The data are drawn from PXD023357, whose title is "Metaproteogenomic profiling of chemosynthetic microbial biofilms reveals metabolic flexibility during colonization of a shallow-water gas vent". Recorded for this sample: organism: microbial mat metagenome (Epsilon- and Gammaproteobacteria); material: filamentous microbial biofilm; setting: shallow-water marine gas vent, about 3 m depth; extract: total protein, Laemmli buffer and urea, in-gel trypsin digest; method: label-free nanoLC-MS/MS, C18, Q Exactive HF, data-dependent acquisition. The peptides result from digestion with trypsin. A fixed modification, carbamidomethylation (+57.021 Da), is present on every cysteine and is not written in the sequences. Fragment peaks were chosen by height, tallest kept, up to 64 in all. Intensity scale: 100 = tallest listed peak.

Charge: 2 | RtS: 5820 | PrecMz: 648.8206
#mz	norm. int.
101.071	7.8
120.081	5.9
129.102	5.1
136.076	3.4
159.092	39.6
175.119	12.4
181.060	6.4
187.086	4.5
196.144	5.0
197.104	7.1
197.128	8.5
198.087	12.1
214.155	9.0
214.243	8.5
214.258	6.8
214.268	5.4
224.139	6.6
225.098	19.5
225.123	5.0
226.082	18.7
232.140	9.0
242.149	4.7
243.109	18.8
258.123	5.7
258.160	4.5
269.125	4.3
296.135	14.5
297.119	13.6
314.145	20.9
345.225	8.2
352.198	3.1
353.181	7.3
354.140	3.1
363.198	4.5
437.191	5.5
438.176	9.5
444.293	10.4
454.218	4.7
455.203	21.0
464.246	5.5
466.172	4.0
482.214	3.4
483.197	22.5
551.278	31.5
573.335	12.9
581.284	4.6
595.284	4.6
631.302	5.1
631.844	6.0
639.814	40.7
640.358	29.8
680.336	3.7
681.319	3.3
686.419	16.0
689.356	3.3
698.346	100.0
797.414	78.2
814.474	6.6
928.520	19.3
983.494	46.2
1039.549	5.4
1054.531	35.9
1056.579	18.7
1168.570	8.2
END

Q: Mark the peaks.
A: y1 at 175.119, y3 at 363.198, y4 at 464.246, y5 at 551.278, y6 at 698.346, y7 at 797.414, y8 at 983.494, y9 at 1054.531, y10 at 1168.570, b2 at 243.109, b3 at 314.145, y6-H2O at 680.336, y6-NH3 at 681.319, b2-H2O at 225.098, b2-NH3 at 226.082, b3-H2O at 296.135, b3-NH3 at 297.119, b4-H2O at 482.214, b4-NH3 at 483.197, b5-H2O at 581.284, a1 at 101.071, precursor-H2O++ at 639.814, internal AW at 258.123, imm. F at 120.081, imm. W at 159.092

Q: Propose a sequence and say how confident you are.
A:
1) QNAWVFSTSTR - 99%